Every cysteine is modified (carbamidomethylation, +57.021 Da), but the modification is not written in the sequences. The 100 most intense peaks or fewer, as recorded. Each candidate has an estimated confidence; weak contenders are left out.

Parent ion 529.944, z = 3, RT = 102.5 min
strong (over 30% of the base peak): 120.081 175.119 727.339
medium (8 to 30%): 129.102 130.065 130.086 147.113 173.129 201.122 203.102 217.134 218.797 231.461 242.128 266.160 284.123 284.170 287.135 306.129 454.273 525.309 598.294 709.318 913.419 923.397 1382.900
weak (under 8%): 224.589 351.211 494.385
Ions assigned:
  147.113 y1+ +K
  284.170 y2+ +H
  454.273 y4+ +GI
  525.309 b5+
  129.102 y1-H2O+
  130.086 y1-NH3+
  266.160 y2-H2O+
  284.123 internal PAD
  120.081 Imm-F
Suggested sequence: KPADLFDEFAGIHK
Match probability: 90%
Chemical formula: C74H110N18O21
Share of listed intensity explained: 46%
Bond coverage: 4 of 13
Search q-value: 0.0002
Source protein: 2-oxoglutarate dehydrogenase E1 component (sucA, B4ESQ9)
Location: 275-288
Taxon: Proteus mirabilis
Neutral mass: 1586.810 Da
Residues whose order the peaks leave open: K1-L5, F6-A10, G11-I12

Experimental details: The study's record names Candida albicans and Proteus mirabilis HI4320. The sample: strain: HI4320; medium: KBM cell culture medium; treatment: none (unconditioned medium); time: 5 h. The digest was prepared with trypsin. Instrument used: Q Exactive HF.